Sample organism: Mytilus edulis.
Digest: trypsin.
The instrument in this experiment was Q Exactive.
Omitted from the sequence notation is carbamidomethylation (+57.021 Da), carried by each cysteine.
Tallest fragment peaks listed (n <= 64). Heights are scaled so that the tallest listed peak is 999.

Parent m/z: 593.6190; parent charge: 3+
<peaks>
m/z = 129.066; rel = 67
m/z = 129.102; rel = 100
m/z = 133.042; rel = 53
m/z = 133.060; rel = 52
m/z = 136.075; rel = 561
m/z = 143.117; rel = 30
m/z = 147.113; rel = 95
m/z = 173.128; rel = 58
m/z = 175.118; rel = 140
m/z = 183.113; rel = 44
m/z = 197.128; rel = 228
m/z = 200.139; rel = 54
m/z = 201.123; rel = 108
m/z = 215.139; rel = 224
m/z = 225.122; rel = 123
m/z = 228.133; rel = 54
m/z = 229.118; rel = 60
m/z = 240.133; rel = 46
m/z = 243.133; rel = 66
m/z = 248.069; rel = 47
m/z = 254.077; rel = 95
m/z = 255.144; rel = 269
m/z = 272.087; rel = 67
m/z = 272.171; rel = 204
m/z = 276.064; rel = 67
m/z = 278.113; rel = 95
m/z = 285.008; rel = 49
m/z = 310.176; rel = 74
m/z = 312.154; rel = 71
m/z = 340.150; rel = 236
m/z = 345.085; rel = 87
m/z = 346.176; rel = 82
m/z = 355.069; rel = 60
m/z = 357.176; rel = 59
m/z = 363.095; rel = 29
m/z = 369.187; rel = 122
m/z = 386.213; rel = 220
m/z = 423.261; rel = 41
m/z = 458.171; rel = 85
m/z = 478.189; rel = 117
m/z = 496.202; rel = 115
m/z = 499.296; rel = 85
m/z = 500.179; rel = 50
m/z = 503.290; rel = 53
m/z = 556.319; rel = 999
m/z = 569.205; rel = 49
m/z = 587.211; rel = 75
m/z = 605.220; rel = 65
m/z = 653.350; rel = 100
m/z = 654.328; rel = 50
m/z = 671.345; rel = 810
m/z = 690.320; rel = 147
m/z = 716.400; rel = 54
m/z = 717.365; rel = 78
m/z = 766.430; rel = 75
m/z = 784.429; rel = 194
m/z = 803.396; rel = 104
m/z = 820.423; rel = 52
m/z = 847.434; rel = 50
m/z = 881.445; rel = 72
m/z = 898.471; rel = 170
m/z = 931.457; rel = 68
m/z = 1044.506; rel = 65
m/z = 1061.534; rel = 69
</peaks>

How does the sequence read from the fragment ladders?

From precursor m/z 593.6190 and charge 3+, the neutral mass comes to 1777.835 Da.

y series read C-terminus first; origin at water plus a proton (19.018):
y1 175.118: +156.100 = R
y2 272.171: +97.053 = P
y3 386.213: +114.042 = N
y4 499.296: +113.083 = L/I
y5 556.319: +57.023 = G
y6 671.345: +115.026 = D
y7 784.429: +113.084 = L/I
y8 898.471: +114.042 = N
y9 1061.534: +163.063 = Y
From the last y ion to the whole peptide (MH+): 717.31 = a gap of unknown composition

The b ladder begins at 1.007 (a proton) and is read from the N-terminus:
b2 243.133: +242.126 = tentatively E + L/I, or K + N, order unknown
b 605.220: +362.087 = a gap of unknown composition

Across the two ladders, b 605.220 to the complement of y 1061.534: 113.10 = L/I

From these steps alone: [242.126][362.087]LYNLDGLNPR. L = Leu or Ile.

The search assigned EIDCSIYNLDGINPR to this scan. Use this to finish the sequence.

Gap 242.126 -> EI (242.127)
Gap 362.087 -> DC[Carbamidomethyl]S (362.090)
Total: 1777.830 Da calculated, 1777.835 Da from the precursor.

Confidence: firm
Annotation: 133.04 = C(cam) immonium, 136.08 = Y immonium, 173.13 = int(SI-CO), 175.12 = y1, 183.11 = int(SI-H2O), 200.14 = int(NL-CO), 201.12 = int(SI), 215.14 = a2, 225.12 = b2-H2O, 228.13 = int(NL), 229.12 = int(ID), 243.13 = b2, 248.07 = int(CS), 255.14 = y2-NH3, 272.17 = y2, 276.06 = int(DC), 278.11 = int(YN), 340.15 = b3-H2O, 345.09 = int(DCS-H2O), 363.10 = int(DCS), 369.19 = y3-NH3, 386.21 = y3, 499.30 = y4, 500.18 = b4-H2O, 556.32 = y5, 587.21 = b5-H2O, 605.22 = b5, 671.35 = y6, 784.43 = y7, 881.45 = y8-NH3, 898.47 = y8, 1044.51 = y9-NH3, 1061.53 = y9